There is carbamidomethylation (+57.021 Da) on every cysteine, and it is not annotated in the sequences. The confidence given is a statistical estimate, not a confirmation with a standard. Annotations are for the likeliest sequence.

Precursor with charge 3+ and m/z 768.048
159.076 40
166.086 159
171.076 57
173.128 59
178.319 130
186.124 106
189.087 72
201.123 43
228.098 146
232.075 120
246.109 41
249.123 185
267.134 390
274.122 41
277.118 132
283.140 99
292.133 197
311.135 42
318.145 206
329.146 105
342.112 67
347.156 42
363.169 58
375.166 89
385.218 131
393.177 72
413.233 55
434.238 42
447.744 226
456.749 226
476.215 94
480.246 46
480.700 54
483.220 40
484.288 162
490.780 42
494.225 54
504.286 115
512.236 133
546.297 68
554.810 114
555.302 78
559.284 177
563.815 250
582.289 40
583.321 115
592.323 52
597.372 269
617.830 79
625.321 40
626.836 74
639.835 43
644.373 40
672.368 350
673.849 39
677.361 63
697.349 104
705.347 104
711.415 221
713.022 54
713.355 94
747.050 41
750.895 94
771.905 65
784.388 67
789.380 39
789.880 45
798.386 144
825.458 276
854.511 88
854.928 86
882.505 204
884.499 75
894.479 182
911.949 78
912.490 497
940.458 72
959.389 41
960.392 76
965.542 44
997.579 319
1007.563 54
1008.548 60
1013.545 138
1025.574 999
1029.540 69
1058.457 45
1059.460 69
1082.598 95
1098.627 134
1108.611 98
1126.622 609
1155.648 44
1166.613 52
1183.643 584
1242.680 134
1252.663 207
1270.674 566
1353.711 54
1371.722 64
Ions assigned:
y1 +F: 166.09
y4 +GKE: 480.25
b5: 559.28
b6 +L: 672.37
b7++ +P: 385.22
b8 +I: 882.51
b9 +M[Oxidation]: 1029.54
b12++ +HQD: 705.35
b13++ +W: 798.39
b14++ +L: 854.93
b15++ +N: 911.95
b16++ +G: 940.46
y2-H2O: 277.12
b9-CH4SO: 965.54
b13-H2O++: 789.38
b13-NH3++: 789.88
a6: 644.37
a8: 854.51
Peptide call: RSVSELPIM[Oxidation]HQDWLNGKEF
Reliability: fairly confident
Modified residues: oxidation on M9 | Formula: C102H156N28O31S | Matched intensity: 15% | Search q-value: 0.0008 | Stretches of unproven order: R1-E5, H10-D12, K17-E18

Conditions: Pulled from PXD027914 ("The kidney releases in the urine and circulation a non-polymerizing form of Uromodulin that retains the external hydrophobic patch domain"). Source species: Homo sapiens. Sample details: method: Orbitrap Fusion Lumos, chymotrypsin digest, EThcD. Peptides were generated by digestion with chymotrypsin. Fragmentation: HCD.